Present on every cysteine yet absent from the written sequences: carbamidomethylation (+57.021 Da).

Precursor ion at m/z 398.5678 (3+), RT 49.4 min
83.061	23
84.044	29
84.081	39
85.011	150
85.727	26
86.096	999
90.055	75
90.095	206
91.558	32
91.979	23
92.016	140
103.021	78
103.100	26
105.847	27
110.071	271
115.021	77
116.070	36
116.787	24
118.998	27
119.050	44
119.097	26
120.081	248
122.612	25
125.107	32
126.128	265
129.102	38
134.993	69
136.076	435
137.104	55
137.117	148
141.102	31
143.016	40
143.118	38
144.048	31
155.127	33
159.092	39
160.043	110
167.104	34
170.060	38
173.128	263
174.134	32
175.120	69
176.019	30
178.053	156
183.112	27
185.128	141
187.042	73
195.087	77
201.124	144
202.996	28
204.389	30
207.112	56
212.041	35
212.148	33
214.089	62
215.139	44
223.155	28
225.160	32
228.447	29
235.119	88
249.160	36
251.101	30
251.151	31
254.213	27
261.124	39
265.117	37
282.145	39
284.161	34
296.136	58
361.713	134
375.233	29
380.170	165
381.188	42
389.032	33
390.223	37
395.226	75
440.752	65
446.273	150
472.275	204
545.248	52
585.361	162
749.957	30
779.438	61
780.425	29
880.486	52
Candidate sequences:
- LSLTGHISTVR[+10.0083] (prob. 99%)
Modified residues: a heavy SILAC label on R11; Formula: C45[13C]6H90N12[15N]4O16; Monoisotopic mass: 1192.6803 Da; Measured neutral mass: 1192.682 Da; Order not shown by the fragments: L1-S2, S8-V10
Interpreted peaks:
| m/z | ion |
|---|---|
| 86.096 | Imm-L/I |
| 110.071 | Imm-H |
| 173.128 | a2 |
| 183.112 | b2-18 |
| 185.128 | y1 |
| 201.124 | b2 |
| 296.136 | int TGH |
| 361.713 | b7^2 |
| 390.223 | y7^2 |
| 440.752 | y8^2 |
| 472.275 | b5 |
| 585.361 | y5 |
| 779.438 | y7 |
| 880.486 | y8 |

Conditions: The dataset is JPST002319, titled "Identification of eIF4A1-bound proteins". Sample species: Homo sapiens. Sample details: strain: HEK293; material: cells; extract: streptavidin pulldown; silac mix: light naive cells vs heavy SBP-tagged eIF4A1-expressing cells. Digestion of the proteins employed trypsin. Run on Q Exactive.